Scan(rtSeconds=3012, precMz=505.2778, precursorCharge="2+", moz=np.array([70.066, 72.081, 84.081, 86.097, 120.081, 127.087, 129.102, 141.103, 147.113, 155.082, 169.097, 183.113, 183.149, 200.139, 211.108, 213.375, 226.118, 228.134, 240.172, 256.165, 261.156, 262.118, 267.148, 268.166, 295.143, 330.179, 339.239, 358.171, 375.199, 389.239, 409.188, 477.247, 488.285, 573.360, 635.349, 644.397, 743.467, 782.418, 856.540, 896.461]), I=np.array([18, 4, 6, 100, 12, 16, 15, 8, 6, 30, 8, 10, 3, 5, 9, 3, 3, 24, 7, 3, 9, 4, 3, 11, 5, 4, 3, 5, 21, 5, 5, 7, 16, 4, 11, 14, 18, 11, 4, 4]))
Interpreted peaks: 147.113: y1 +K; 261.156: y2 +N; 488.285: y4 +IN; 782.418: y6 +FF; 896.461: y7 +N; 228.134: b2 +IN; 375.199: b3 +F; 635.349: b5 +FI; 129.102: y1-H2O; 211.108: b2-NH3; 358.171: b3-NH3; 200.139: a2; 262.118: internal-NF; 267.148: internal-FF-CO; 295.143: internal-FF; 409.188: internal-NFF; 84.081: K-NH3 immonium; 86.097: L/I immonium; 120.081: F immonium
ID: INFFINNK
Confidence: 0.99
Chemical formula: C48H72N12O12; Matched intensity: 59%; Cleavages seen: 7 of 7; Precursor neutral mass: 1008.541 Da; Order not shown by the fragments: none
Probably co-isolated: GPIVAAILEK, 2+, precursor 505.82. Ions: 155.082: b2; 268.166: b3; 389.239: y3; 573.360: y5; 644.397: y6; 743.467: y7

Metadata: Organism of origin: Maribacter sp. MAR_2009_72. Recorded for this sample: strain: MAR_2009_72 (DSM 29384); material: cells; medium: HaHa_100V with 0.3 g/L casamino acids; treatment: galactose; dose: 2 g/L; time: harvest at OD600 0.25. Peptides were generated by digestion with trypsin. Instrument: Q Exactive HF; fragmentation: HCD.